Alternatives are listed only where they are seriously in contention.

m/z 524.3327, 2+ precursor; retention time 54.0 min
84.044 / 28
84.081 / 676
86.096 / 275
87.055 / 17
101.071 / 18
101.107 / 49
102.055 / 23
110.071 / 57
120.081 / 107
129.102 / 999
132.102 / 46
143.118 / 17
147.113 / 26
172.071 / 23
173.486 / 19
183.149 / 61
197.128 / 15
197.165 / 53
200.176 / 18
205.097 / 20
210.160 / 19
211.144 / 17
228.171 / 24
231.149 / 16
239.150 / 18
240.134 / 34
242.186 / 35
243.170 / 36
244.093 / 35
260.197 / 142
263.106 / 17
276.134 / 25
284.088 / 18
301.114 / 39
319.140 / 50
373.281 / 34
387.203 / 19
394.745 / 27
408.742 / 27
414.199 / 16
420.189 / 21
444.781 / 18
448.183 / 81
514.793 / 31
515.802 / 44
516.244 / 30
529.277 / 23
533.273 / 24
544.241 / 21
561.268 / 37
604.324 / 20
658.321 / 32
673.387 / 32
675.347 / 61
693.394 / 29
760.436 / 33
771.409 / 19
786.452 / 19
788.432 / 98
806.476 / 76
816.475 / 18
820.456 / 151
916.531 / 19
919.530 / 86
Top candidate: KILGTFQKL, 80%; or KLRKMMKI, 15%
More than one peptide fits the precursor and some of the fragments.
Identified fragments for the leading candidate: 84.044 immonium Q-NH3 | 84.081 immonium K-NH3 | 86.096 immonium L/I | 101.071 immonium Q | 101.107 a1 | 120.081 immonium F | 132.102 y1 | 242.186 b2 | 243.170 y2-NH3 | 260.197 y2 | 693.394 y6 | 806.476 y7
Likely co-fragmented peptide: KVFGNEIKL/2 at m/z 524.31, with 228.171 b2 | 373.281 y3 | 673.387 y6 | 675.347 b6 | 788.432 b7 | 820.456 y7 | 916.531 b8 | 919.530 y8

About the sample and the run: In terms of species, the sample is from Homo sapiens. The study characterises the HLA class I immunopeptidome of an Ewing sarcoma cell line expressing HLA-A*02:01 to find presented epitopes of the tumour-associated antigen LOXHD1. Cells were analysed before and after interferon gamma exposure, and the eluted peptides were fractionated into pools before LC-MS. Experimental condition: run type: fraction series; strain: SK-N-MC expressing HLA-A*02:01; material: cells; health: Ewing sarcoma; treatment: interferon gamma; dose: 100 IU/mL; time: 24 h; extract: HLA class I peptides (bb7.2 immunoprecipitation); fraction: 2. Data were acquired on peptides that had not been treated with a protease. Tandem mass spectra were obtained on Orbitrap Fusion by means of HCD fragmentation.